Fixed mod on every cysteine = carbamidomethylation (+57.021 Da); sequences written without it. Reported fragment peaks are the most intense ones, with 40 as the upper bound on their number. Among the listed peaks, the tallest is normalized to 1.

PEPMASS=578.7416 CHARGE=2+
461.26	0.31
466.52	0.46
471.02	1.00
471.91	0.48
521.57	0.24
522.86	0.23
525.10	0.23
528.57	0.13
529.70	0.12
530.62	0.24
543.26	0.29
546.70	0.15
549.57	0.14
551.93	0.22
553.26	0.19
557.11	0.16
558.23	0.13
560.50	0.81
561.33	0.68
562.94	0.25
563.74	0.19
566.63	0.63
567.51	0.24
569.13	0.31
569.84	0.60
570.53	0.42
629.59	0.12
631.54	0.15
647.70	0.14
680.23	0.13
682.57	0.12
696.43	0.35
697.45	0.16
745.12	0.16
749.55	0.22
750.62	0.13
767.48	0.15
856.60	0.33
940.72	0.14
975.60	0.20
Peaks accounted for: 471.02 [y4], 696.43 [y7], 856.60 [y8], 461.26 [b5], 975.60 [b11], 569.84 [precursor-18(2+)], 697.45 [y7 isotope]
Plausible peptides: {"GGVSCPAGAM[Oxidation]AY": "95%"}
Elemental formula: C47H73N13O17S2
Theoretical neutral mass: 1155.4689 Da
Mass error: -0.2 ppm
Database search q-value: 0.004
Protein match: Glycoside hydrolase family 19 catalytic domain-containing protein (SELMODRAFT_4298, D8SNU8)
Measured neutral mass: 1155.469 Da
Peptide ends: one end was not made by the enzyme
Residues whose order the peaks leave open: G1-S4, P6-G8, A9-A11

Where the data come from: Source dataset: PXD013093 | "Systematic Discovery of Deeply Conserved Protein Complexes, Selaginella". The sample derives from Selaginella moellendorffii. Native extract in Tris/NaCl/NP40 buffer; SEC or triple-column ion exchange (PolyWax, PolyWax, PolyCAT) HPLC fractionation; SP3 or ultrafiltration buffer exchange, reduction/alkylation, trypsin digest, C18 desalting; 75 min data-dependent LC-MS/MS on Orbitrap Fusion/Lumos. Sample conditions: run type: fraction series; material: green tissue; extract: native protein extract, size exclusion chromatography; fraction: SEC fraction 33. The digesting enzyme was trypsin. Data were collected on Orbitrap Fusion Lumos. Low-resolution MS/MS; allow 0.5 m/z on fragment masses.